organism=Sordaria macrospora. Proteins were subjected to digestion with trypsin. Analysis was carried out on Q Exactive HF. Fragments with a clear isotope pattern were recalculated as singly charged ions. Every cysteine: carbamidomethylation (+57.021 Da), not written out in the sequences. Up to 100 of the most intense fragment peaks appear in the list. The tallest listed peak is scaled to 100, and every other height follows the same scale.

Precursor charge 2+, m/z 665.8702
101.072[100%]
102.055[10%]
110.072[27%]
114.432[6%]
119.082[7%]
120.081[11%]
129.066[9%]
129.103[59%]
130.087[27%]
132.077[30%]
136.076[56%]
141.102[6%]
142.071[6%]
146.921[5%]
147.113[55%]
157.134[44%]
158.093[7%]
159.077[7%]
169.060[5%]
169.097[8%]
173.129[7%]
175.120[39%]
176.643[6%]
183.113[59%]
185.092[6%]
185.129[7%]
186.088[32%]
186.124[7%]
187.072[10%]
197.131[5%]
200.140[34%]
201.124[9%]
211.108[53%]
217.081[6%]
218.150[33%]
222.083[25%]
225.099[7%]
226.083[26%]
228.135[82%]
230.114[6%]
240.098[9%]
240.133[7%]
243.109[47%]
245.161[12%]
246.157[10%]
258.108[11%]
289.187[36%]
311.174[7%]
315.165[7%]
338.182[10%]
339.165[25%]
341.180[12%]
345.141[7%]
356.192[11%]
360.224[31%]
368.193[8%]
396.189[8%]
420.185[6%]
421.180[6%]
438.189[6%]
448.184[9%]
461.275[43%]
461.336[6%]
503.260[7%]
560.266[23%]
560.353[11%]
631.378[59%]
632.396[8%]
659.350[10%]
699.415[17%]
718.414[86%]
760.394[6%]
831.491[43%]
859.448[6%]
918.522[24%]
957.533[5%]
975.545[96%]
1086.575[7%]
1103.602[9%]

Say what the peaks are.
imm Q 101.072 | y1-H2O 129.103 | y1-NH3 130.087 | y1 147.113 | QG-CO internal 158.093 | SA internal 159.077 | QG internal 186.088 | a2 200.140 | y2-NH3 201.124 | b2-NH3 211.108 | y2 218.150 | b2 228.135 | NQ internal 243.109 | y3 289.187 | TAAA internal 315.165 | b3-H2O 338.182 | b3-NH3 339.165 | b3 356.192 | y4 360.224 | b4-NH3 396.189 | y5 461.275 | y7 631.378 | y8 718.414 | y9 831.491 | y10 918.522 | y11-H2O 957.533 | y11 975.545 | y12-NH3 1086.575 | y12 1103.602

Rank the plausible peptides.
LNQGSLSAVTAAAK
Estimated probability: 99%

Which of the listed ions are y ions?
y1, y2, y3, y4, y5, y7, y8, y9, y10, y11 and y12.

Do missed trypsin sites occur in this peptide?
Zero missed sites.

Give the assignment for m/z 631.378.
That peak, m/z 631.378, is y7: the last 7 residues (AVTAAAK), charge 1+.